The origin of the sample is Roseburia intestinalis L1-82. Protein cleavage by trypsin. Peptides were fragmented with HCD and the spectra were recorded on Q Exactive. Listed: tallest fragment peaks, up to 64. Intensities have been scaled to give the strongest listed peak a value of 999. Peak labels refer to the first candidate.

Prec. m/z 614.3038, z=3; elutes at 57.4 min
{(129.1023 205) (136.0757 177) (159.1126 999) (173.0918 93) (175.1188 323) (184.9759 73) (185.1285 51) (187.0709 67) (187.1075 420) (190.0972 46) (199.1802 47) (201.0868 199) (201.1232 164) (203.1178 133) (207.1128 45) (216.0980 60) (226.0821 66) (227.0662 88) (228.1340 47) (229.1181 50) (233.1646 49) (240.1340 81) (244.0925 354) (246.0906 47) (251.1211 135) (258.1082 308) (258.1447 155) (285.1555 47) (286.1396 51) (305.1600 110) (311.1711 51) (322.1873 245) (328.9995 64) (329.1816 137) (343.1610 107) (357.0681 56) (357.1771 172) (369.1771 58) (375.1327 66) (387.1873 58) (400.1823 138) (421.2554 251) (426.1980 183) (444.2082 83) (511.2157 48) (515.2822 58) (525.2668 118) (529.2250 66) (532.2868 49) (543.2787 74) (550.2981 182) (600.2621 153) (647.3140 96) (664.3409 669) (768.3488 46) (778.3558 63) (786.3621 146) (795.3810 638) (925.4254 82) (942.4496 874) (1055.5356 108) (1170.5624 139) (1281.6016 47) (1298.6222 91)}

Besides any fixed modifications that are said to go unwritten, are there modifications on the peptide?
No reportable modification.

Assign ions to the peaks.
m/z 159.1126: a2
m/z 173.0918: int. AE-28
m/z 175.1188: y1
m/z 187.0709: int. EG
m/z 187.1075: b2
m/z 201.0868: int. AE
m/z 201.1232: int. DI-28
m/z 216.0980: int. QD-28
m/z 228.1340: int. VQ
m/z 229.1181: int. DI
m/z 240.1340: b3-18
m/z 244.0925: int. QD
m/z 246.0906: int. MN
m/z 258.1082: int. AEG
m/z 258.1447: b3
m/z 285.1555: int. GVQ
m/z 286.1396: int. EGV
m/z 305.1600: y2-17
m/z 322.1873: y2
m/z 343.1610: int. VQD
m/z 357.1771: int. QDI
m/z 369.1771: b4-18
m/z 375.1327: int. MNE
m/z 387.1873: b4
m/z 400.1823: int. GVQD
m/z 421.2554: y3
m/z 426.1980: b5-18
m/z 444.2082: b5
m/z 515.2822: a6
m/z 525.2668: b6-18
m/z 532.2868: y4-18
m/z 543.2787: b6
m/z 550.2981: y4
m/z 647.3140: y5-17
m/z 664.3409: y5
m/z 768.3488: b8-18
m/z 778.3558: y6-17
m/z 786.3621: b8
m/z 795.3810: y6
m/z 925.4254: y7-17
m/z 942.4496: y7
m/z 1055.5356: y8
m/z 1170.5624: y9
m/z 1281.6016: y10-17
m/z 1298.6222: y10

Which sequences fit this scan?
SVAEGVQDIFMNEVFR (prob. 99%)

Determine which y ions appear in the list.
y1, y2, y3, y4, y5, y6, y7, y8, y9 and y10.

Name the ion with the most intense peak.
Peak m/z 159.1126 -> a2: the first 2 residues (SV), charge 1+, minus CO.

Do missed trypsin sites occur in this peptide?
No missed sites.

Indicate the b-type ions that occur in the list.
b2, b3, b4, b5, b6 and b8.